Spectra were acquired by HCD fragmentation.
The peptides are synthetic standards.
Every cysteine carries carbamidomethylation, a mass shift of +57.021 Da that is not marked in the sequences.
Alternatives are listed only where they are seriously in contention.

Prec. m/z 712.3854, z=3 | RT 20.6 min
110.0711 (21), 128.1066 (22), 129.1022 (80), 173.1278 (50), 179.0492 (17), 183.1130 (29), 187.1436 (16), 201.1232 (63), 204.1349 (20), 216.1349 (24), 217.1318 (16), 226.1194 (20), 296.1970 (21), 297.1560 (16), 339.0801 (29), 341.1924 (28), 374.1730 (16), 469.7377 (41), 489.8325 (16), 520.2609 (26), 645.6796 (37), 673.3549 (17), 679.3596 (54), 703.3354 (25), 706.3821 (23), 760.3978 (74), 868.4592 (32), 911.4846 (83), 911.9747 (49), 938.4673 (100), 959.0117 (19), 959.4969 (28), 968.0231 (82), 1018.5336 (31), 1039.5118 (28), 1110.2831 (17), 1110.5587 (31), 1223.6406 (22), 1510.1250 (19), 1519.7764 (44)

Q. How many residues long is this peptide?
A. Number of residues: 20.

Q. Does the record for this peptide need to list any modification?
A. None.

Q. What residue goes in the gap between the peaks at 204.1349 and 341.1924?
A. Here the gap is 137.0575, a match for histidine (H) with its residue mass of 137.0589.

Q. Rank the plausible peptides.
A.
#1 VTLSSKPQALATPNKEEHGK, 0.99

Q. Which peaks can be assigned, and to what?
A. 110.0711 (immonium H), 129.1022 (y1-H2O), 173.1278 (a2), 183.1130 (b2-H2O), 201.1232 (b2), 204.1349 (y2), 216.1349 (internal SK), 226.1194 (internal PQ), 296.1970 (b3-H2O), 297.1560 (internal PQA), 341.1924 (y3), 469.7377 (y8++), 520.2609 (y9++), 645.6796 (y18+++), 679.3596 (y19+++), 706.3821 (parent-H2O+++), 760.3978 (y14++), 911.4846 (y17++), 938.4673 (y8), 959.0117 (y18-H2O++), 959.4969 (y18-NH3++), 968.0231 (y18++), 1018.5336 (y19++), 1039.5118 (y9), 1110.5587 (y10), 1223.6406 (y11), 1519.7764 (y14)